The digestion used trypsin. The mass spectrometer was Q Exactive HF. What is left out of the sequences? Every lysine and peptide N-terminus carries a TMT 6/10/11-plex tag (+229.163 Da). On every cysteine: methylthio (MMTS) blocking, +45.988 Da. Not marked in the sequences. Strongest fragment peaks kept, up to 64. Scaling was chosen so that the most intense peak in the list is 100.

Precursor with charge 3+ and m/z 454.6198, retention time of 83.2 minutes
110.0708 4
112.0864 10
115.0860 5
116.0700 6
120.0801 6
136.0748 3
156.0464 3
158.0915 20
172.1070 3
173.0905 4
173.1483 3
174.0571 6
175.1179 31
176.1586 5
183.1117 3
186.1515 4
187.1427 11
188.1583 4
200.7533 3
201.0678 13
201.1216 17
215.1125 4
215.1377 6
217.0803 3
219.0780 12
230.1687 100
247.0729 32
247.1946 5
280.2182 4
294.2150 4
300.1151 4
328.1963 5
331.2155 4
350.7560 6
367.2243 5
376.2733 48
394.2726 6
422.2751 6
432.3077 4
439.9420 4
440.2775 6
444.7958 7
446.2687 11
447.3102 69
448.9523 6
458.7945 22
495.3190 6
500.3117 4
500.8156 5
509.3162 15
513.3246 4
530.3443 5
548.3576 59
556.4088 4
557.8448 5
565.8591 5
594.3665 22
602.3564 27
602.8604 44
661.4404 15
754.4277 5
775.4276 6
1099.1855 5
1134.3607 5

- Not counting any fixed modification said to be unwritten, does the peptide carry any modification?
  No, none to report.

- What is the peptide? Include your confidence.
  KLSETLGR
Reliability: 99%

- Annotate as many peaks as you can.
  112.0864	imm(R-NH3)
158.0915	y1-NH3
175.1179	y1
215.1125	y2-NH3
230.1687	cleaved tag
294.2150	b1²⁺
328.1963	y3-NH3
350.7560	b2²⁺
394.2726	b3²⁺
446.2687	y4
458.7945	b4²⁺
500.3117	b5-H2O²⁺
500.8156	b5-H2O²⁺+i
509.3162	b5²⁺
565.8591	b6²⁺
594.3665	b7²⁺
775.4276	y7

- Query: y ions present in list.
  y1, y4 and y7.

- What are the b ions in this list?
  b1, b2, b3, b4, b5, b6 and b7.

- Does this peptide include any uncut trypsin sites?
  After K1; 1 in total.

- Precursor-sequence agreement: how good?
  Since the calculated m/z is 454.6221, the error works out to -5.0 ppm.